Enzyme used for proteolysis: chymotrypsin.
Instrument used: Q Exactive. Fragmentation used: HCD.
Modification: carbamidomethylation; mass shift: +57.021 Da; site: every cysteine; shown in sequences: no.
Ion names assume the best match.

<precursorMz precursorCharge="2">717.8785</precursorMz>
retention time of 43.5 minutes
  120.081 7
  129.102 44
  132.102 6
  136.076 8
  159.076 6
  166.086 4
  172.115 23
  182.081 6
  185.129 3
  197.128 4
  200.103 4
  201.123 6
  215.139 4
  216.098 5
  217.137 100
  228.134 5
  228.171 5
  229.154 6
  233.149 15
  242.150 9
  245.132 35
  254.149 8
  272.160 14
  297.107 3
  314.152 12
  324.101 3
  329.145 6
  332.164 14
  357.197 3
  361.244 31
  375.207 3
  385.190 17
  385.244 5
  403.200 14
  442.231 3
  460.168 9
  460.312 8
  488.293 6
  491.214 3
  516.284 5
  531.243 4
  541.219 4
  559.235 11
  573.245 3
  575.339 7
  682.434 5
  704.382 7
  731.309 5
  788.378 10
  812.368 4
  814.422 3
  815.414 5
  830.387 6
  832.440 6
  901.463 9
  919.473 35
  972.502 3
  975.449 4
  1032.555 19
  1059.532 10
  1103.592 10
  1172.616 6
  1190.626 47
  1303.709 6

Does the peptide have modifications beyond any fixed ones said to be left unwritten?
No reportable modification.

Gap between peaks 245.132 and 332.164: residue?
The residue mass of serine (S) is 87.032, which matches the gap of 87.032.

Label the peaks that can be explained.
132.102 y1, 233.149 y2, 361.244 y3, 460.312 y4, 575.339 y5, 704.382 y6, 832.440 y7, 919.473 y8, 1032.555 y9, 1103.592 y10, 1190.626 y11, 1303.709 y12, 245.132 b2, 332.164 b3, 403.200 b4, 516.284 b5, 975.449 b9, 215.139 y2-H2O, 814.422 y7-H2O, 815.414 y7-NH3, 901.463 y8-H2O, 1172.616 y11-H2O, 314.152 b3-H2O, 385.190 b4-H2O, 217.137 a2, 375.207 a4, 488.293 a5, 159.076 internal-SA, 185.129 internal-AL, 201.123 internal-LS, 216.098 internal-SQ, 228.171 internal-VK, 254.149 internal-LSA-H2O, 272.160 internal-LSA, 385.244 internal-LSAL, 460.168 internal-SQED

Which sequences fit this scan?
#1 MLSALSQEDVKTL, 0.99

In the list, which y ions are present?
y1, y2, y3, y4, y5, y6, y7, y8, y9, y10, y11 and y12.

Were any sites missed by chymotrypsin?
2 skipped, after L2 and L5.

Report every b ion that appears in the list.
b2, b3, b4, b5 and b9.

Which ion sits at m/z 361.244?
Ion y3 is the peak at m/z 361.244: the last 3 residues (KTL), charge 1+.